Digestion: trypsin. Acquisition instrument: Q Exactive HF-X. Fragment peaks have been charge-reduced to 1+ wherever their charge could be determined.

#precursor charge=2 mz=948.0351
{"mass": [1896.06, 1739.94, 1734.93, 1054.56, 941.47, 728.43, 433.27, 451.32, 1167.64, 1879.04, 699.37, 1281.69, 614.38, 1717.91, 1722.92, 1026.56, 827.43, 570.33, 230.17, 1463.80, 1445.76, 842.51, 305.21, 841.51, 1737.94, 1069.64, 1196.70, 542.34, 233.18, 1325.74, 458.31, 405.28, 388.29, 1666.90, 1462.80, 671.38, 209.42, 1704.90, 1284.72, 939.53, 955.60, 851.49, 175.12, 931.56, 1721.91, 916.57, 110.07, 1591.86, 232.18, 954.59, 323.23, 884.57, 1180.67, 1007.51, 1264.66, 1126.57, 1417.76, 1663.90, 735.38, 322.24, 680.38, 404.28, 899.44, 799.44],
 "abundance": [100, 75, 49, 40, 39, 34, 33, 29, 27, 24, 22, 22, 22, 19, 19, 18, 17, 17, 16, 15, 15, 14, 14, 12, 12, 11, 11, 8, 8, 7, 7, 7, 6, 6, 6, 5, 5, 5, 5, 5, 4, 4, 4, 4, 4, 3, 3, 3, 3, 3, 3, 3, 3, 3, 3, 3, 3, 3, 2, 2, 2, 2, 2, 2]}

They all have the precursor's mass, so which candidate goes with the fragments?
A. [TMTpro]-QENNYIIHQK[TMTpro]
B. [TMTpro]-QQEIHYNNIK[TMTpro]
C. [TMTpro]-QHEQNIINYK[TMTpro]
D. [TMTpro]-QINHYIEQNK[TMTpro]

[TMTpro]-QHEQNIINYK[TMTpro], option C. Number of matched b and y ions: 3 for A, 3 for B, 16 for C and 3 for D.

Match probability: 0.99
Marked peaks: 110.07 [H immonium]; 305.21 [tag ion]; 405.28 [a1]; 433.27 [b1]; 451.32 [y1]; 542.34 [a2]; 570.33 [b2]; 614.38 [y2]; 671.38 [a3]; 699.37 [b3]; 728.43 [y3]; 799.44 [a4]; 827.43 [b4]; 841.51 [y4]; 941.47 [b5]; 954.59 [y5]; 1026.56 [a6]; 1054.56 [b6]; 1167.64 [b7]; 1196.70 [y7]; 1264.66 [b8-NH3]; 1281.69 [b8]; 1325.74 [y8]; 1462.80 [y9]